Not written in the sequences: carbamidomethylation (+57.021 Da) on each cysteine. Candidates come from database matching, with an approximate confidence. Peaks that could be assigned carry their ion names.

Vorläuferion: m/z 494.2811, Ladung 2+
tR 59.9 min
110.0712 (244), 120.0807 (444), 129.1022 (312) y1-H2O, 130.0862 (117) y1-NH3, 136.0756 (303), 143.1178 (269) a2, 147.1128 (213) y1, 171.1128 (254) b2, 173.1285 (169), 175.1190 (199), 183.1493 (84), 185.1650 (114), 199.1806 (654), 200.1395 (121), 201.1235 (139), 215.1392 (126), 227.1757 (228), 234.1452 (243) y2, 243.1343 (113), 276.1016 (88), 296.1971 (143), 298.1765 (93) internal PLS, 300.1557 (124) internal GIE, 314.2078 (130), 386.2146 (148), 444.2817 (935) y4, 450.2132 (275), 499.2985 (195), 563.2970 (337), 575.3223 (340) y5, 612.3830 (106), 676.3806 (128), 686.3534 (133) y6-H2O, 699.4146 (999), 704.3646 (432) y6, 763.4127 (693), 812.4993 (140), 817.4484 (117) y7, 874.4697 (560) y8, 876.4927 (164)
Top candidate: LGIEMPLSK
Confidence: very high, 99%
Mods: none
Molecular formula: C44H78N10O13S
Precursor error: +0.6 ppm
Share of listed intensity explained: 39%
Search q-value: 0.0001
From protein: Carbamoyl-phosphate synthase large subunit (carB, A0A857DFD0)
Residues: 139-147
Residues whose order the peaks leave open: P6-L7

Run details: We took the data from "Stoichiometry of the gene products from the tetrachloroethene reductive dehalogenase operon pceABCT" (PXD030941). Sample species: Dehalobacter restrictus. The digesting enzyme was trypsin. Instrument used: Orbitrap Exploris 480. Fragmentation used: HCD.